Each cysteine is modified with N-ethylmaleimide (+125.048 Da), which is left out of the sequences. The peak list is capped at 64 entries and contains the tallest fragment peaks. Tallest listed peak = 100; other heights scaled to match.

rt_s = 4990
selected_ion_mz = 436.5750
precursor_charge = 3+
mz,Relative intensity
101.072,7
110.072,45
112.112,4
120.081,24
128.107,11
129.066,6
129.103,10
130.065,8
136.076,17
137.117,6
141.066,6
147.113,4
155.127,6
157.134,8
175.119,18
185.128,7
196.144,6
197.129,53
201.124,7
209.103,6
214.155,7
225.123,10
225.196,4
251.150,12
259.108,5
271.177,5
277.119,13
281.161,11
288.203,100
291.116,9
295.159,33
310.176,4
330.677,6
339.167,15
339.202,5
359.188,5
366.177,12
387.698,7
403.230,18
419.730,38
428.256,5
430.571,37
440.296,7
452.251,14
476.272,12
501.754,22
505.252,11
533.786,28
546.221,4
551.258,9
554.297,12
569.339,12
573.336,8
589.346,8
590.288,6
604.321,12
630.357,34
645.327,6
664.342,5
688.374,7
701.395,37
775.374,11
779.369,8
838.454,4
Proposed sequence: QLDIHAGGLDLR - secure, 99%
Precursor error: +2.9 ppm
Intensity explained: 63%
Backbone bonds with an ion: 9 of 11
Source protein: Cysteine--tRNA ligase (CysRS-m, Q7K3P0)
Marked peaks: 101.072 (a1), 110.072 (H immonium), 129.066 (internal-AG), 175.119 (y1), 209.103 (internal-HA), 214.155 (a2), 225.123 (b2-NH3), 251.150 (internal-IH), 271.177 (y2-NH3), 288.203 (y2), 295.159 (b5-H2O++), 330.677 (b6-H2O++), 339.167 (b3-H2O), 359.188 (b7-H2O++), 366.177 (internal-DIH), 387.698 (b8-H2O++), 403.230 (y3), 419.730 (y8++), 430.571 (precursor-H2O+++), 452.251 (b4-H2O), 476.272 (y9++), 501.754 (b10-H2O++), 533.786 (y10++), 573.336 (y5), 590.288 (b5-NH3), 630.357 (y6), 701.395 (y7), 775.374 (b8-NH3), 838.454 (y8)

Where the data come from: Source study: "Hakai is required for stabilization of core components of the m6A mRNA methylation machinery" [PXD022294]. Source species: Drosophila melanogaster. The sample: strain: S2R+; material: cells; silac mix: Hakai knockdown (heavy) vs lacZ control knockdown (light), forward. Peptides were produced with trypsin as the protease. Which instrument and fragmentation? Q Exactive Plus and HCD.